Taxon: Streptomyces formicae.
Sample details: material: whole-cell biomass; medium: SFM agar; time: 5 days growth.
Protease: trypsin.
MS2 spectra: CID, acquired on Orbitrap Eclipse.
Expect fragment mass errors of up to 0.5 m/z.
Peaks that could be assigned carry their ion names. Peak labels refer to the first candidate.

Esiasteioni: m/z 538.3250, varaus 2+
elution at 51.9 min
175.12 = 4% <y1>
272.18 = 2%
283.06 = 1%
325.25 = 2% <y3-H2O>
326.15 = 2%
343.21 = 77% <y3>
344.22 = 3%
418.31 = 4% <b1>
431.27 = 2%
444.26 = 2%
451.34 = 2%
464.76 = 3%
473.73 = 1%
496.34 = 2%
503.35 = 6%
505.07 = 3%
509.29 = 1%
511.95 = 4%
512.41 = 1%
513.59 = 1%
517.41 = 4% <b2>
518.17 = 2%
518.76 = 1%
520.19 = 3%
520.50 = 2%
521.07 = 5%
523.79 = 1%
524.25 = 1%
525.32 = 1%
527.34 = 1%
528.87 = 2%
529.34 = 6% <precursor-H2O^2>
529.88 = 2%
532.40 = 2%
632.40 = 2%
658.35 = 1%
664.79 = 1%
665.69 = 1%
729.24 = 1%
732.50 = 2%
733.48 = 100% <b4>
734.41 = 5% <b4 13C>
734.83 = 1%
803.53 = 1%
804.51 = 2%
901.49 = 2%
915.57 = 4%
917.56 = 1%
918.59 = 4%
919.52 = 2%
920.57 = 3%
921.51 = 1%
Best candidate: [+304.2071]-LVDTPAR (95%)
Modifications: a TMTpro tag on the N-terminus
Formula: C41[13C]7H83N11[15N]2O14
Mass error: -0.3 ppm
Intensity explained: 70%
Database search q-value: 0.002
Protein: GPP34 family phosphoprotein (KY5_7595c, A0A291QMC8)
Organism: Streptomyces formicae
Peptide ends: one end was not made by the enzyme
Order not shown by the fragments: D3-T4, P5-A6